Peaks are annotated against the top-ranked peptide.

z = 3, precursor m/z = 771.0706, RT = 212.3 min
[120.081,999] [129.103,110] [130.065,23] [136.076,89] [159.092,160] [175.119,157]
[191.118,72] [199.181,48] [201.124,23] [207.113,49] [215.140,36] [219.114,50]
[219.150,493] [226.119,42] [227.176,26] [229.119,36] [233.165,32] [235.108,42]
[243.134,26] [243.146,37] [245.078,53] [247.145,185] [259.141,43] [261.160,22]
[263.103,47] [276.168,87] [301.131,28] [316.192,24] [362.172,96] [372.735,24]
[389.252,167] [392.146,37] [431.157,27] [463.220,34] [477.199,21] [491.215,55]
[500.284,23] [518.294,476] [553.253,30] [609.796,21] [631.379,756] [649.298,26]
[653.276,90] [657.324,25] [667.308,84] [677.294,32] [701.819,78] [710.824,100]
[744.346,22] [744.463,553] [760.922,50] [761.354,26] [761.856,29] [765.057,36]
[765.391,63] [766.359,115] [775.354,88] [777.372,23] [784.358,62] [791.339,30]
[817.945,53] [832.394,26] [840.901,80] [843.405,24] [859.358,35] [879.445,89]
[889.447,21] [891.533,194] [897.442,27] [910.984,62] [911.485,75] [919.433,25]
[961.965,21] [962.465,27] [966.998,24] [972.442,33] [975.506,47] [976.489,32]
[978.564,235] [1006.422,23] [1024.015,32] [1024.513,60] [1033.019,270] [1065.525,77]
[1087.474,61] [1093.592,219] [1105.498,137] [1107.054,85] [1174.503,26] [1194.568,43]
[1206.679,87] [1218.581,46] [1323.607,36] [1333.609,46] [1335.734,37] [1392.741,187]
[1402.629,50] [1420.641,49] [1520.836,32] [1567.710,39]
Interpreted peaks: y1 = 175.12, y2 = 276.17, y3 = 389.25, y4 = 518.29, y5 = 631.38, y5^2+ = 316.19, y6 = 744.46, y6^2+ = 372.74, y7 = 891.53, y8 = 978.56, y9 = 1093.59, y10 = 1206.68, y12 = 1392.74, y13 = 1520.84, y13^2+ = 760.92, y14^2+ = 817.95, y15^2+ = 910.98, y16^2+ = 975.51, y17^2+ = 1033.02, b2 = 247.15, b3 = 362.17, b4 = 491.22, b5 = 677.29, b6 = 791.34, b7 = 919.43, b9 = 1105.50, b9^2+ = 553.25, b10 = 1218.58, b10^2+ = 609.80, b11 = 1333.61, b11^2+ = 667.31, b12 = 1420.64, b12^2+ = 710.82, b13 = 1567.71, b13^2+ = 784.36, b14^2+ = 840.90, b15^2+ = 897.44, b16^2+ = 961.97, y2-NH3 = 259.14, y4-H2O = 500.28, y16-NH3^2+ = 967.00, y17-H2O^2+ = 1024.02, y17-NH3^2+ = 1024.51, b12-H2O = 1402.63, b12-H2O^2+ = 701.82, b13-H2O^2+ = 775.35, b14-NH3^2+ = 832.39, a2 = 219.15, a4 = 463.22, a5 = 649.30, prec-H2O^3+ = 765.06, prec-NH3^3+ = 765.39, internal LI-CO = 199.18, internal LD-CO = 201.12, internal SF-CO = 207.11, internal IT = 215.14, internal LI = 227.18, internal LD = 229.12, internal FL-CO = 233.17, internal SF = 235.11, internal EL = 243.13, internal NK = 243.15, internal DE = 245.08, internal FL = 261.16, internal FD = 263.10, internal WN = 301.13, internal FDE = 392.15, internal DEW = 431.16, immonium F = 120.08, immonium W = 159.09, y15^2+ isotope = 911.49, b16^2+ isotope = 962.47
Putative peptide: VFDEWNKGELDSFLIEITR
Match confidence: confident
Lower-ranked matches: none found
Modifications: none
Molecular formula: C106H159N25O33
Matched intensity: 85%
Bond coverage: 16 of 18
Residues whose order the peaks leave open: V1-F2, G8-E9
Probable co-eluting peptide: AFEEWLLSEMMR [z=2] - b2 = 219.11, b4 = 477.20, y5 = 653.28, y6 = 766.36, y7 = 879.45, b7 = 889.45, y8 = 1065.53, y9 = 1194.57, y10 = 1323.61

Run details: The sample under study is from Bombyx mori. The study characterises the N-glycome and N-glycoproteome of the silkworm Bombyx mori larvae and pupae, including virus-susceptible and virus-resistant strains, and finds glucuronylated and phosphorylcholine-modified glycans. The deposited run is a HILIC-enriched tryptic glycopeptide sample used to identify which proteins carry these glycans. Sample details: extract: HILIC glycopeptide enrichment, trypsin in-solution digest. The proteins were cleaved with trypsin. Precursors were fragmented using HCD; instrument: Q Exactive HF.